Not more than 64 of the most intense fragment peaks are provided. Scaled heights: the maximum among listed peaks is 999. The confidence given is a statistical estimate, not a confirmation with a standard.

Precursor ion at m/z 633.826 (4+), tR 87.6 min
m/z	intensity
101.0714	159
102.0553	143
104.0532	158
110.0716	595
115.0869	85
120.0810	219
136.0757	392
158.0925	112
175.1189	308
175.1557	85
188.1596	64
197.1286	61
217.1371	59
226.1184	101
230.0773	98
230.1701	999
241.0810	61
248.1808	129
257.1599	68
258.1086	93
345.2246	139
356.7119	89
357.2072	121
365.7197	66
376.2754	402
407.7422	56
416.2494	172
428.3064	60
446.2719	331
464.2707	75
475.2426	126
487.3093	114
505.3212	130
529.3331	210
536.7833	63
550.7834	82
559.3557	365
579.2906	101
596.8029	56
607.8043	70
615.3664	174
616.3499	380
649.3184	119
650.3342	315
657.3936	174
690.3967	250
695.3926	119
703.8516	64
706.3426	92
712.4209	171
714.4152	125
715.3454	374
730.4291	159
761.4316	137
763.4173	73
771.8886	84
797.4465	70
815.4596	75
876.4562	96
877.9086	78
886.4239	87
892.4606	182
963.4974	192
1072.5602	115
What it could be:
1. [+229.1629]-YAAN[+0.9840]IEAHGGTNINDAMLTAVR (confidence 0.98)
Calculated mass: 2531.2641 Da; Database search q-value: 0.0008; From protein: Inter-alpha-trypsin inhibitor heavy chain 4 (ITIH4, A0A8C0M760); Protein's organism: Canis lupus
Peak annotations:
101.0714	159	none
102.0553	143	immonium E
104.0532	158	immonium M
110.0716	595	immonium H
115.0869	85	none
120.0810	219	none
136.0757	392	immonium Y
158.0925	112	y_1-NH3
175.1189	308	y_1
175.1557	85	none
188.1596	64	none
197.1286	61	none
217.1371	59	none
226.1184	101	none
230.0773	98	internal ND
230.1701	999	cleaved tag
241.0810	61	none
248.1808	129	none
257.1599	68	y_2-NH3
258.1086	93	internal AAN[+0.9840]
345.2246	139	y_3
356.7119	89	none
357.2072	121	none
365.7197	66	none
376.2754	402	none
407.7422	56	none
416.2494	172	none
428.3064	60	none
446.2719	331	y_4
464.2707	75	b_2
475.2426	126	none
487.3093	114	none
505.3212	130	none
529.3331	210	none
536.7833	63	none
550.7834	82	b_8++
559.3557	365	y_5
579.2906	101	b_9++
596.8029	56	none
607.8043	70	b_10++
615.3664	174	none
616.3499	380	none
649.3184	119	b_11-H2O++
650.3342	315	b_4
657.3936	174	none
690.3967	250	y_6
695.3926	119	none
703.8516	64	none
706.3426	92	b_12-H2O++
712.4209	171	none
714.4152	125	none
715.3454	374	b_12++
730.4291	159	none
761.4316	137	y_7
763.4173	73	b_5
771.8886	84	b_13++
797.4465	70	none
815.4596	75	none
876.4562	96	y_8
877.9086	78	b_15-NH3++
886.4239	87	b_15++
892.4606	182	b_6
963.4974	192	b_7
1072.5602	115	none

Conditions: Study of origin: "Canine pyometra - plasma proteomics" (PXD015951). Taxon: Canis lupus familiaris. Recorded for this sample: material: blood plasma. The proteins had been digested by trypsin. Spectra were acquired on Q Exactive Plus.